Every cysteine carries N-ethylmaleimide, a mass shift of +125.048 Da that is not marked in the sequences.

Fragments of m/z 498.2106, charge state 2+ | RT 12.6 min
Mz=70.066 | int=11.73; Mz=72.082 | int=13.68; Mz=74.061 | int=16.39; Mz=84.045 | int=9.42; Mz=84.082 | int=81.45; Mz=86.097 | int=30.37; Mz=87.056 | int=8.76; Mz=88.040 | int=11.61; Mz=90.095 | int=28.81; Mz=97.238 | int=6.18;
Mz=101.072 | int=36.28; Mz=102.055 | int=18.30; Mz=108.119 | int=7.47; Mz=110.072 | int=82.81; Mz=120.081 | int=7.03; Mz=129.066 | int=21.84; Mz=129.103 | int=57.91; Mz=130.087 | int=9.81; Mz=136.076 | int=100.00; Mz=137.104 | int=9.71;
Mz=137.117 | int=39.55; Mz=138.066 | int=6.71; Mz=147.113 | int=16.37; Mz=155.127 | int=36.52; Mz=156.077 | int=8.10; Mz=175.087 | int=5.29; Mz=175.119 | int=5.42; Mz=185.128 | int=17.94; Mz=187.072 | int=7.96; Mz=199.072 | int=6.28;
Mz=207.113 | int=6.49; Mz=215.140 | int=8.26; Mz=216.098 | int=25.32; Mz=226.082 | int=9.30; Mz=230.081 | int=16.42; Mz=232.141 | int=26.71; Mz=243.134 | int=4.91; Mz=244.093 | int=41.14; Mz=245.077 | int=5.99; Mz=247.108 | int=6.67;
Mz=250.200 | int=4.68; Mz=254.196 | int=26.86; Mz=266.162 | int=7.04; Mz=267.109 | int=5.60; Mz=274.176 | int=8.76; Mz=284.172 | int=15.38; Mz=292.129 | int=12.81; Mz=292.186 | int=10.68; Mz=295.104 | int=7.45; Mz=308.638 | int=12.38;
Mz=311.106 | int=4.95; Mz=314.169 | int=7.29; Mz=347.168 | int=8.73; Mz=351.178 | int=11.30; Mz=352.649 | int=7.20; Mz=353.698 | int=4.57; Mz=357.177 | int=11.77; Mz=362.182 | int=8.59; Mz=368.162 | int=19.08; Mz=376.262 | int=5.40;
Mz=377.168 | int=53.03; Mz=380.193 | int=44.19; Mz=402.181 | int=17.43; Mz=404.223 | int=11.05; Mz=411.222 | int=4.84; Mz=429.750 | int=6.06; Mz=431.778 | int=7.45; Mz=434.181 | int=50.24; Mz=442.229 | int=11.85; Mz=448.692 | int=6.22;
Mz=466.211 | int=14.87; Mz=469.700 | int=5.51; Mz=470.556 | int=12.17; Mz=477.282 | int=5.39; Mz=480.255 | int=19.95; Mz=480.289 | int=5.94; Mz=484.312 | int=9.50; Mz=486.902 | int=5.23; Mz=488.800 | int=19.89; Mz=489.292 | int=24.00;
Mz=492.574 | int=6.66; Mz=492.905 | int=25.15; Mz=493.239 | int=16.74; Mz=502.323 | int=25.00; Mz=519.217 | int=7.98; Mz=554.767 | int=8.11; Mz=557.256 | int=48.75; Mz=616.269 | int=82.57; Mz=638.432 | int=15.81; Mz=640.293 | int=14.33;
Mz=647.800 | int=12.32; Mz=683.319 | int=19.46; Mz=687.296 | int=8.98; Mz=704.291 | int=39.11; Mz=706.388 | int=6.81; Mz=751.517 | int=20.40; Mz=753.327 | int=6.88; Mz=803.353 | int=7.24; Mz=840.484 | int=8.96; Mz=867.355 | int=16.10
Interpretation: GAYM[+15.9949]DQER[+10.0083]
Confidence in the match: 0.99
Modifications: oxidation on M4 and a heavy SILAC label on R8; Molecular formula: C33[13C]6H60N8[15N]4O16S; Calculated monoisotopic mass: 994.4054 Da; Precursor mass error: +1.3 ppm; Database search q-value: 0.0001; Protein match: Proline dehydrogenase 1, mitochondrial (slgA, Q04499); Organism: Drosophila melanogaster
Peak identities: 136.08 -> Imm-Y, 434.18 -> y6(2+), 557.26 -> y4, 704.29 -> y5, 101.07 -> a2, 129.07 -> b2, 102.06 -> Imm-E, 185.13 -> y1, 402.18 -> y6-CH4SO(2+), 867.36 -> y6, 466.21 -> precursor-CH4SO(2+), 640.29 -> y5-CH4SO, 292.13 -> b3, 442.23 -> y3, 88.04 -> Imm-D, 84.05 -> Imm-E-H2O, 314.17 -> y2, 803.35 -> y6-CH4SO, 352.65 -> y5(2+), 469.70 -> y7(2+)

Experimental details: Taxon: Drosophila melanogaster. The sample: strain: S2R+; material: cells; silac mix: Hakai knockdown (heavy) vs lacZ control knockdown (light), forward. Protein cleavage by trypsin. Instrument: Q Exactive Plus (fragmentation by HCD).